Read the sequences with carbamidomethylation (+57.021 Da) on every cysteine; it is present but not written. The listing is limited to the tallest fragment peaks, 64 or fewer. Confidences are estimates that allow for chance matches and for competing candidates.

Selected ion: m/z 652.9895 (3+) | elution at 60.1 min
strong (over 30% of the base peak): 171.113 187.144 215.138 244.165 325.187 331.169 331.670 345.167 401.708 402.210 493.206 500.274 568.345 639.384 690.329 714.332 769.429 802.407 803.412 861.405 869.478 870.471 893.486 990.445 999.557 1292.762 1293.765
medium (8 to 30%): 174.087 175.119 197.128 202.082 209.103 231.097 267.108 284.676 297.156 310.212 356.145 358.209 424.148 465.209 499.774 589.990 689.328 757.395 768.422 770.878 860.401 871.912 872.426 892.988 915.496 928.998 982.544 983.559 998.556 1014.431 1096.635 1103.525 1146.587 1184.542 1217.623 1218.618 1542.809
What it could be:
* TLMALGSVAVTKDDGCYR (90%)
Formula: C82H137N23O28S2 | Precursor mass error: +1.1 ppm | Explained intensity: 12% | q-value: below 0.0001 | Protein: Transgelin-3 (Tagln3, Q9R1Q8) | Residues: 128-145 | Protein's organism: Mus musculus | Precursor neutral mass: 1955.947 Da | Stretches of unproven order: T1-L2, M3-A4, G6-V8, A9-V10, T11-Y17
Peak assignments:
- y1, 175.12
- a2, 187.14
- b2-H2O, 197.13
- b2, 215.14
- y13²⁺, 714.33
- y14²⁺, 770.88
- y16²⁺, 871.91
- y8, 1014.43
- y10, 1184.54
Probable co-eluting peptide: VAPEEHPVLLTEAPLNPK [z=3] - b2 171.11, y2 244.17, y3 358.21, y5 568.35, y6 639.38, y7 768.42, y8 869.48

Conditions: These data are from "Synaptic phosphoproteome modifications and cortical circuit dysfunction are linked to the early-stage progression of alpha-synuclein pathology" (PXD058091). The sample was prepared from Mus musculus. Sample details: strain: C57; material: sensorimotor cortex homogenate; treatment: alpha-synuclein preformed fibrils; time: 3 months post-injection; extract: phosphopeptide enrichment (PolyMAC). Protease for the digest: trypsin. Acquired on Orbitrap Fusion Lumos with HCD.